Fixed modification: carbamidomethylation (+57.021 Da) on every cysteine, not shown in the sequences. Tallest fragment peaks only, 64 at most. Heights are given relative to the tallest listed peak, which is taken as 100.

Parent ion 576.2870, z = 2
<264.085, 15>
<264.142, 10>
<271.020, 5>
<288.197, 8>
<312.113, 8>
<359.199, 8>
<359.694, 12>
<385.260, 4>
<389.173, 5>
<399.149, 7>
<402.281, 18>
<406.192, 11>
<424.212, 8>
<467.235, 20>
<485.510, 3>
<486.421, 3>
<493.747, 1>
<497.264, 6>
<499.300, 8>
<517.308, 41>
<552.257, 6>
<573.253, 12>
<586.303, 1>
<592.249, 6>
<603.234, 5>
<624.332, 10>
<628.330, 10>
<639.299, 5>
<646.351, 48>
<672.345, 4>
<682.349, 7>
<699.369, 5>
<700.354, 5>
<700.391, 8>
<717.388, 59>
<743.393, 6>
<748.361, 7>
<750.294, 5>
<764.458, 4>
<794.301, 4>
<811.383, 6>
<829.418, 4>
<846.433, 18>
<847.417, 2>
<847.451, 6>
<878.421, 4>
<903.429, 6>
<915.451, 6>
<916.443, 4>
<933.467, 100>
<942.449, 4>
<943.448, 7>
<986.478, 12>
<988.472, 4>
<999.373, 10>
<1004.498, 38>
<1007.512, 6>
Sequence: FASEAEDKVR
Probability: 0.99
Chemical formula: C49H78N14O18 | Share of listed intensity explained: 57% | Order taken from the database: K8-R10
Peaks accounted for: y3 = 402.281; y4 = 517.308; y5 = 646.351; y6 = 717.388; y6++ = 359.199; y7 = 846.433; y8 = 933.467; y8++ = 467.235; y9 = 1004.498; b7 = 750.294; y3-NH3 = 385.260; y4-H2O = 499.300; y8-H2O = 915.451; y8-NH3 = 916.443; y9-H2O++ = 493.747

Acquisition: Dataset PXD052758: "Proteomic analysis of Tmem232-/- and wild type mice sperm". The biological source of the sample is Mus musculus. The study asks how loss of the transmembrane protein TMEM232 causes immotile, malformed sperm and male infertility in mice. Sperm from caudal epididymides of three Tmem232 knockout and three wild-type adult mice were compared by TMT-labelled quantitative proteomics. Sample conditions: material: sperm from caudal epididymis; time: 8 weeks old; multiplexed genotypes: Tmem232 knockout and wild type. Digestion of the proteins employed trypsin. Acquisition instrument: timsTOF Pro. Where isotope peaks gave a fragment's charge, it was converted to its singly charged m/z.